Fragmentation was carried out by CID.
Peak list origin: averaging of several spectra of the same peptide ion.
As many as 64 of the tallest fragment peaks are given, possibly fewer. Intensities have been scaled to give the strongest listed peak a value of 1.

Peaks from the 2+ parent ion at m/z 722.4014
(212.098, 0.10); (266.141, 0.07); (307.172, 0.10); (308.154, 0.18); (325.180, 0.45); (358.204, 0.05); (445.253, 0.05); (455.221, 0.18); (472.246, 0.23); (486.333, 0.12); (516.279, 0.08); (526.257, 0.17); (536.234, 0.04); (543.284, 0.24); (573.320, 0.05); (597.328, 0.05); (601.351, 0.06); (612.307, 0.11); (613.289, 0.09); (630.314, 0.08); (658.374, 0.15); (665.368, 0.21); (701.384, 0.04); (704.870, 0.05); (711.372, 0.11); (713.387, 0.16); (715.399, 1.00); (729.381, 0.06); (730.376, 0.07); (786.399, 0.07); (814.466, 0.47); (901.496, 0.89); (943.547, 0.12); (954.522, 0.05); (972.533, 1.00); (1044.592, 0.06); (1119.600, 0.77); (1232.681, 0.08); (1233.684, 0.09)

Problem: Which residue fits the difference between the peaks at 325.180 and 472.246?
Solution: A gap of 147.066 fits phenylalanine (F), residue mass 147.068.

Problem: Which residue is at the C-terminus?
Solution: R (arginine).

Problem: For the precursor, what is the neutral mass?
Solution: A neutral mass of 1442.788 Da follows from (m/z − 1.00728) × 2.

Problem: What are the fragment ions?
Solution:
* 486.333 = y4
* 601.351 = y5 +D
* 658.374 = y6 +G
* 715.399 = y7 +G
* 358.204 = y7++
* 814.466 = y8 +V
* 901.496 = y9 +S
* 972.533 = y10 +A
* 1119.600 = y11 +F
* 1232.681 = y12 +L
* 665.368 = y13++ +P
* 212.098 = b2 +NP
* 325.180 = b3 +L
* 472.246 = b4 +F
* 543.284 = b5 +A
* 630.314 = b6 +S
* 729.381 = b7 +V
* 786.399 = b8 +G
* 954.522 = y10-H2O
* 307.172 = b3-H2O
* 308.154 = b3-NH3
* 455.221 = b4-NH3
* 526.257 = b5-NH3
* 612.307 = b6-H2O
* 613.289 = b6-NH3
* 711.372 = b7-H2O
* 701.384 = a7
* 713.387 = parent-H2O++
* 516.279 = int(PLFAS)
* 1233.684 = y12 13C

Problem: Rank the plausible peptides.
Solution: NPLFASVGGDVIVR (very strong, 99%)

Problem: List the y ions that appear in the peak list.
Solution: y4, y5, y6, y7, y8, y9, y10, y11, y12 and y13.

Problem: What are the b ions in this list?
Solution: b2, b3, b4, b5, b6, b7 and b8.

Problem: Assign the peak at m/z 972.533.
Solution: mz=972.533; ion=y10; description=the last 10 residues (ASVGGDVIVR), charge 1+

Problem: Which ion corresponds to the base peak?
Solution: The signal at m/z 972.533 corresponds to y10, namely the last 10 residues (ASVGGDVIVR), charge 1+.